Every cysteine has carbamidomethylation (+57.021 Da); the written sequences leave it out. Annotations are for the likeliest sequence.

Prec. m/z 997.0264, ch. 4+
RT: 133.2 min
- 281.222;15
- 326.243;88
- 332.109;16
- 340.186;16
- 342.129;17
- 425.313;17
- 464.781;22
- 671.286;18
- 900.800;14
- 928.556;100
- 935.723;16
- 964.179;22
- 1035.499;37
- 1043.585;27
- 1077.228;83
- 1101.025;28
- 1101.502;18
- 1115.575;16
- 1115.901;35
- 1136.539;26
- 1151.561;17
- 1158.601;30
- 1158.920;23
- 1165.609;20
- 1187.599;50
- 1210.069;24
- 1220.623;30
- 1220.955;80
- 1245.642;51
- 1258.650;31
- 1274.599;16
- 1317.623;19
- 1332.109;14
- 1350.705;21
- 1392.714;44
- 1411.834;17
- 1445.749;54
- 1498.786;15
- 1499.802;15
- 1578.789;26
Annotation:
mz,ion
928.556,y8
464.781,y8++
1043.585,y9
1158.601,y10
1245.642,y11
1392.714,y12
1578.789,y13
1445.749,y24++
1077.228,y27+++
1115.575,y28+++
1187.599,y30+++
1220.623,y31+++
326.243,b3
425.313,b4
332.109,int SED
340.186,int PEL
342.129,int EDP
1115.901,y28+++ M+1
1220.955,y31+++ M+1
Putative peptide: VLIVSEDPELPYMRPPLSKELWFSDDPNVTKTLR - 90%
Monoisotopic mass: 3984.0707 Da | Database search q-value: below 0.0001 | Protein: Apoptosis-inducing factor 1, mitochondrial (AIFM1, O95831) | Protein positions: 159-192 | Species: Homo sapiens | Neutral mass: 3984.076 Da | Residues whose order the peaks leave open: V1-I3, S5-E6, P8-L10, P11-L21, P27-R34

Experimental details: Species listed for the study: Homo sapiens and Mus musculus. The proteins were cleaved with trypsin. The mass spectrometer was Q Exactive.